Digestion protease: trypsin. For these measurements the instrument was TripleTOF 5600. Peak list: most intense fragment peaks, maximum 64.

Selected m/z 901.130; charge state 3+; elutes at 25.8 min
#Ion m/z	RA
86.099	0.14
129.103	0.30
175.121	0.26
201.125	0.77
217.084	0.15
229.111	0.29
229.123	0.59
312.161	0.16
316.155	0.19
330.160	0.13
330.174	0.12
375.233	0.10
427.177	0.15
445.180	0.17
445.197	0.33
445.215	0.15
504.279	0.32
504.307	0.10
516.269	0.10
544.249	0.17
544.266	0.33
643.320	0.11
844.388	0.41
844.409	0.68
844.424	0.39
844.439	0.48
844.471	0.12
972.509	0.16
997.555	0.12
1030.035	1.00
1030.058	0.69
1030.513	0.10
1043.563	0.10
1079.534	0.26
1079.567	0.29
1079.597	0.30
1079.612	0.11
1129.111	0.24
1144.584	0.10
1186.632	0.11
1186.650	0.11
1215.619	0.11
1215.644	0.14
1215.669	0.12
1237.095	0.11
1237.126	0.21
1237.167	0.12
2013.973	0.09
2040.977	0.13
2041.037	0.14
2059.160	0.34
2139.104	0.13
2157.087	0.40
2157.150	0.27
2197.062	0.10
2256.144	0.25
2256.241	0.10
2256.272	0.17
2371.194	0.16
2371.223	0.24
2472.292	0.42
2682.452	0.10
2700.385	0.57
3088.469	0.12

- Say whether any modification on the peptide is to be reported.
  Modifications to report: none.

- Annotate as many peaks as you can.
  175.121 → y1
375.233 → y3
504.279 → y4
844.409 → y7
972.509 → y8
1043.563 → y9
1144.584 → y10
1030.035 → y18^2
1079.567 → y19^2
1129.111 → y20^2
1186.632 → y21^2
1237.126 → y22^2
330.160 → b3
445.197 → b4
544.266 → b5
643.320 → b6
844.424 → y15-NH3^2
2041.037 → y18-H2O
312.161 → b3-H2O
427.177 → b4-H2O
201.125 → a2
516.269 → a5
217.084 → int TD
86.099 → imm L/I

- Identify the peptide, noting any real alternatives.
  DLTDVVPTRPATQYTAKPQDESIR, 99%

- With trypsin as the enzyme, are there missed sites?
  None.

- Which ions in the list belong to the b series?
  b3, b4, b5 and b6.

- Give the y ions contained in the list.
  y1, y3, y4, y7, y8, y9, y10, y18, y19, y20, y21 and y22.

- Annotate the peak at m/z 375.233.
  m/z 375.233 is due to y3, that is, the last 3 residues (SIR), charge 1+.